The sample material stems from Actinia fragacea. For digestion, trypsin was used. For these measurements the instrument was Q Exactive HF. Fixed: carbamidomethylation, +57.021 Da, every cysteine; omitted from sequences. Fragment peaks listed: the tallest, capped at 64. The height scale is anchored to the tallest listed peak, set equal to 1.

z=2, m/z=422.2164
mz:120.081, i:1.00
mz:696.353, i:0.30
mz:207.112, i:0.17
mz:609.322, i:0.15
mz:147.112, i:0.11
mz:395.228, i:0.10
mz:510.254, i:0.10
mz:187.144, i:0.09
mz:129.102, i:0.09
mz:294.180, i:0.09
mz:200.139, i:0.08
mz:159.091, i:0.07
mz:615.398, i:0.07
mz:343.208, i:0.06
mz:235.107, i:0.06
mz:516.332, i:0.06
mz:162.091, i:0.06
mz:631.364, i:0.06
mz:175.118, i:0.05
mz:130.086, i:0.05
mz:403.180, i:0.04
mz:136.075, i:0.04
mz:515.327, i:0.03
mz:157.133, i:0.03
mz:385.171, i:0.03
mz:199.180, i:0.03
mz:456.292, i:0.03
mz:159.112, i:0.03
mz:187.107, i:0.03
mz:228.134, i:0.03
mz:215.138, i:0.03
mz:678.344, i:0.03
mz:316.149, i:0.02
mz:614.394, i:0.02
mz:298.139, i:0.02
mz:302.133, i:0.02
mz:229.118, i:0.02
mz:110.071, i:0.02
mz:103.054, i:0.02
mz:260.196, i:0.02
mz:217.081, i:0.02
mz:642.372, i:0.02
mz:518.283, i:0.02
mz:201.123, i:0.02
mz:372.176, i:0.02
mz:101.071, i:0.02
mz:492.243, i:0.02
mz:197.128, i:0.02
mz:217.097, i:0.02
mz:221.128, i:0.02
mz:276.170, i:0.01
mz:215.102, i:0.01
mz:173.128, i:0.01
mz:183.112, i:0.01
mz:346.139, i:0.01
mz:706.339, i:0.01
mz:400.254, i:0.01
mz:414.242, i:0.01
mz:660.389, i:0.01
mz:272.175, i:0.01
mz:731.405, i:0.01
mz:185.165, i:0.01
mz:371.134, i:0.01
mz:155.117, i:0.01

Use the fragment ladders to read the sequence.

The 2+ precursor at m/z 422.2164 corresponds to a neutral mass of 842.418 Da.

With water plus a proton (19.018) as the starting point, the y ladder from the C-terminus reads:
y1 147.112: +128.094 = K
y2 294.180: +147.068 = F
y3 395.228: +101.048 = T
y4 510.254: +115.026 = D
y5 609.322: +99.068 = V
y6 696.353: +87.031 = S
Remainder from the last y ion to MH+: 147.07 = F

Assigned peptide FSVDTFK, theoretical mass 842.417 Da.

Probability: 99%
Interpreted peaks: {"120.081": "immonium F", "129.102": "y1-H2O", "130.086": "y1-NH3", "147.112": "y1", "159.112": "int(SV-CO)", "187.107": "int(SV)", "207.112": "a2", "215.102": "int(VD)", "217.081": "int(DT)", "217.097": "b2-H2O", "235.107": "b2", "276.170": "y2-H2O", "294.180": "y2", "298.139": "int(VDT-H2O)", "302.133": "int(SVD)", "316.149": "int(VDT)", "395.228": "y3", "403.180": "int(SVDT)", "492.243": "y4-H2O", "510.254": "y4", "609.322": "y5", "678.344": "y6-H2O", "696.353": "y6"}